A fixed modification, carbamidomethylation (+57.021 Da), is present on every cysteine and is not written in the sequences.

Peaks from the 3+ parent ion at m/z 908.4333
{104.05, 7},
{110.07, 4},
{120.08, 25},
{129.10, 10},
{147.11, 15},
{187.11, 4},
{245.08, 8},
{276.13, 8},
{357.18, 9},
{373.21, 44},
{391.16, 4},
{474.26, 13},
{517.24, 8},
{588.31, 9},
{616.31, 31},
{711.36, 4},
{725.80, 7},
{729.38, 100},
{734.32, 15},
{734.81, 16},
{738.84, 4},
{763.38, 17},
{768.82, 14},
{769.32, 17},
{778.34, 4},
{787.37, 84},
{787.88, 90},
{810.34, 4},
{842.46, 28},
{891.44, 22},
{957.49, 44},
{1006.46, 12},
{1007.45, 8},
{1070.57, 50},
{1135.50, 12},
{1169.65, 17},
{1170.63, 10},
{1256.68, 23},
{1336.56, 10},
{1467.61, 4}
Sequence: SRDASVFQDESNMSVLDIPSATPEK (confidence 99%)
Monoisotopic mass: 2722.2756 Da | Mass error: +0.9 ppm | Intensity explained: 69% | Bonds covered: 14 of 24 | Protein: Transcription initiation factor TFIID subunit 1 (TAF1, P21675) | Measured neutral mass: 2722.278 Da
Annotated peaks:
m/z 104.05: immonium M
m/z 120.08: immonium F
m/z 129.10: y1-H2O
m/z 147.11: y1
m/z 187.11: y3++
m/z 245.08: DE internal
m/z 276.13: FQ internal
m/z 357.18: PSAT internal
m/z 373.21: y3
m/z 391.16: FQD internal
m/z 474.26: y4
m/z 517.24: b5
m/z 588.31: a6
m/z 616.31: b6
m/z 711.36: y7-H2O
m/z 725.80: b13-NH3++
m/z 729.38: y7
m/z 734.32: b13++
m/z 763.38: b7
m/z 768.82: b14-H2O++
m/z 769.32: b14-NH3++
m/z 842.46: y8
m/z 891.44: b8
m/z 957.49: y9
m/z 1006.46: b9
m/z 1070.57: y10
m/z 1135.50: b10
m/z 1256.68: y12
m/z 1467.61: b13

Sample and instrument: Organism: Homo sapiens. The sample: method: Q Exactive, LC-MS/MS. The experiment used HCD for fragmentation.